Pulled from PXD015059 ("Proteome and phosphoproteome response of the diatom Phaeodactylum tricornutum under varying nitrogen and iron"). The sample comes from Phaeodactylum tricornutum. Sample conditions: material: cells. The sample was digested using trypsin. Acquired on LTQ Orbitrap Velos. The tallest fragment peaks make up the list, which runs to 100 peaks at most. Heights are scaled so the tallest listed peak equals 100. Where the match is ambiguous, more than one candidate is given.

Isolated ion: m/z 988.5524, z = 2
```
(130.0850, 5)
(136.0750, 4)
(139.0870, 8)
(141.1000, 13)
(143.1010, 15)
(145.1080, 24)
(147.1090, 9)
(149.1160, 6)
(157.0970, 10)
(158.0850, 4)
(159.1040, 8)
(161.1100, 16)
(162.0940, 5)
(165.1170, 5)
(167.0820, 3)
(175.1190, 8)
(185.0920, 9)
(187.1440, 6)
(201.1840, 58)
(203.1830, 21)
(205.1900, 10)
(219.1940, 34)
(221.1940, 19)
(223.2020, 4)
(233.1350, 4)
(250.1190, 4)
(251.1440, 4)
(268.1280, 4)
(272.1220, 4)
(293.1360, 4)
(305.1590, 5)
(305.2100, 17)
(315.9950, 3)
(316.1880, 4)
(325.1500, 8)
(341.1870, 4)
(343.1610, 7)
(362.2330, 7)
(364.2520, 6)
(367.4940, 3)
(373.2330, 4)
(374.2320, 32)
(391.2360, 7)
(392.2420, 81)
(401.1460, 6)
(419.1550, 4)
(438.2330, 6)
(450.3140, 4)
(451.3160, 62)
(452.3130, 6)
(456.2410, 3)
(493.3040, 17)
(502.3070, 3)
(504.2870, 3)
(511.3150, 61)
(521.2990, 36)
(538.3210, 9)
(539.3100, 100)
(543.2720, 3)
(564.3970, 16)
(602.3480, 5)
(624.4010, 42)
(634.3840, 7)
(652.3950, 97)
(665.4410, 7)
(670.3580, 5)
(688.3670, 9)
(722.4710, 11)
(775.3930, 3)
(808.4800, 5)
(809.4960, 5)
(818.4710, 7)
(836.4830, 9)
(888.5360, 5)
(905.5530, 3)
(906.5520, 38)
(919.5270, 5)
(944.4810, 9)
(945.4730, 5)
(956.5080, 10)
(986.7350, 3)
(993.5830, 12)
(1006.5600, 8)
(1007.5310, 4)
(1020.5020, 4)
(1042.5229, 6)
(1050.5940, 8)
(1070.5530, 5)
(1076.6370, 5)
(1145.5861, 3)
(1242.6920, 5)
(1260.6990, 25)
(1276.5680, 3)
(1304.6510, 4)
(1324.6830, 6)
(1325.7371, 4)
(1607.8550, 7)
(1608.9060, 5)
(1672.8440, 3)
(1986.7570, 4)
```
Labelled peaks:
ion	m/z
b2+	539.3100
b3+	652.3950
b1+	392.2420
y1+	451.3160
a2+	511.3150
a3+	624.4010
y6+	906.5520
b2-H2O+	521.2990
y10-CH4SO+	1260.6990
tag ion	305.2100
y2+	564.3970
y7+	993.5830
y4+	722.4710
int PS-CO	157.0970
int PS	185.0920
b5+	836.4830
y3+	665.4410
int PSGT	343.1610
b5-H2O+	818.4710
b3-H2O+	634.3840
a1+	364.2520
y10+	1324.6830
y6-H2O+	888.5360
a5+	808.4800
y5+	809.4960
b7+	1070.5530
int SPS	272.1220
int PSM(ox)S	419.1550
int PS-H2O	167.0820
int PSGTI	456.2410
Top candidate: (itraq8)-SFLPSM(ox)SPSGTIK(itraq8) (firm, 99%)
Modified residues: an iTRAQ 8-plex tag on the N-terminus, oxidation on M6 and an iTRAQ 8-plex tag on K13
Monoisotopic mass: 1975.0910 Da
Mass error: -0.4 ppm
Share of listed intensity explained: 55%
Bond coverage: 11 of 12
Source protein: Uncharacterized protein (PHATR_43801, B5Y4C7)
Location: 14-26
Protein's organism: Phaeodactylum tricornutum
Order taken from the database: P4-S5